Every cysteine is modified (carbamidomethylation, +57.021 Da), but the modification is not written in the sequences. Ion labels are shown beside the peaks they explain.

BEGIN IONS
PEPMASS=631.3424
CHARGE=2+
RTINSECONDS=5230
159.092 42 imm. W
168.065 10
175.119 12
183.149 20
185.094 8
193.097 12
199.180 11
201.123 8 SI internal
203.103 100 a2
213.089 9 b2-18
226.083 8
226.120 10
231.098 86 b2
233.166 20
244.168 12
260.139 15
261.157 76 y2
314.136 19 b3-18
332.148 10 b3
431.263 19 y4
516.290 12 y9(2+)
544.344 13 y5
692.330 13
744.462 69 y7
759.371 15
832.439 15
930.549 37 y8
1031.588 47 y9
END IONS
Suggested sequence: TETWSILAVNK
Certainty: 99%
Monoisotopic mass: 1260.6714 Da | Error: -0.9 ppm | Explained intensity: 75% | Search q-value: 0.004 | Precursor neutral mass: 1260.670 Da

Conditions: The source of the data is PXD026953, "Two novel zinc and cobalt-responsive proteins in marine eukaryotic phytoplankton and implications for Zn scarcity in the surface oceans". Experimental condition: organism: Thalassiosira pseudonana; strain: CCMP1335; material: whole cells; treatment: cobalt added (no zinc); time: log phase; medium: EDTA-buffered trace metal seawater medium. Protein digestion was performed with trypsin. Instrument for these spectra: Q Exactive.